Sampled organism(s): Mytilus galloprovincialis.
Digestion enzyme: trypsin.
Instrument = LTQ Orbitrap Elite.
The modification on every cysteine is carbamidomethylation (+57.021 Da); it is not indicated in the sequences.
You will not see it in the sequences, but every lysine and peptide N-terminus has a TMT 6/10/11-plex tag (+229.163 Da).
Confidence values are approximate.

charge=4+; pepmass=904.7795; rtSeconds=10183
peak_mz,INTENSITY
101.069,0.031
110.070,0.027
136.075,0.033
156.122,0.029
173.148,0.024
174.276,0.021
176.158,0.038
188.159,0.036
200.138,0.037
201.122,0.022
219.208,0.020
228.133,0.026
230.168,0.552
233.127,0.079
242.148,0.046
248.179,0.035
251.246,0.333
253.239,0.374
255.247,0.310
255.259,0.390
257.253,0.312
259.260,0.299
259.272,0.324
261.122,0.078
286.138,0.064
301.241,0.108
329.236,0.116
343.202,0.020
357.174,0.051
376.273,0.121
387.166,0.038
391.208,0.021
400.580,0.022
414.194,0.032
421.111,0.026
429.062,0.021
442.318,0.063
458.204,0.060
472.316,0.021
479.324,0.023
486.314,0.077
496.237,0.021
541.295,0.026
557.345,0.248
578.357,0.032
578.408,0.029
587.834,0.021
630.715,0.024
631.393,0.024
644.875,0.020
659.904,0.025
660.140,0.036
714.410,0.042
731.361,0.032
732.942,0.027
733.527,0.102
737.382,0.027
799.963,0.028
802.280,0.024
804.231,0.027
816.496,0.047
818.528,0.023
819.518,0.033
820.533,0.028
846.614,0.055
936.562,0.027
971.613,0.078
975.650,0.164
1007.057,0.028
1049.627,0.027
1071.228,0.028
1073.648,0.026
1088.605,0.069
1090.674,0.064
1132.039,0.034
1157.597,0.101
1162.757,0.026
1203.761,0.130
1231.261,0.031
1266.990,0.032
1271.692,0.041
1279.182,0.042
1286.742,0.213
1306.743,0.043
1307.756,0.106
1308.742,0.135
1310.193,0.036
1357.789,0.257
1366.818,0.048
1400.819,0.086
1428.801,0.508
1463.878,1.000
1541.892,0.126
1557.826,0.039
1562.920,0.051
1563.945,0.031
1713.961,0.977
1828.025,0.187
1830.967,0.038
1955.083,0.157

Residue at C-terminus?
That is lysine (K).

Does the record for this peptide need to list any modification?
Yes (deamidation on N3).

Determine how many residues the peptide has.
Number of residues: 25.

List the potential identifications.
VIN(deam)GKPSMAAIGDLQVVPYLDELKK
Match confidence: 99%

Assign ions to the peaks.
imm(Q)	101.069
imm(Y)	136.075
internal QV-CO	200.138
internal QV	228.133
intact tag	230.168
internal PY-CO	233.127
internal LQ	242.148
internal PY	261.122
internal IN(deam)G	286.138
a1	301.241
b1	329.236
internal DLQ	357.174
y1	376.273
internal PSMA	387.166
internal GDLQ	414.194
b2	442.318
internal PSMAA	458.204
y4-H2O^2	479.324
b5^2	486.314
b3	557.345
b7^2	578.357
y2	733.527
b12^2	799.963
y3	846.614
b5	971.613
y4	975.650
y5-NH3	1073.648
y5	1090.674
y6	1203.761
b8	1286.742
b9	1357.789
y7	1366.818
a10	1400.819
b10	1428.801
y8	1463.878
b11	1541.892
b13	1713.961
b15	1955.083

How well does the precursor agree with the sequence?
Expected m/z 904.7856; deviation -6.7 ppm.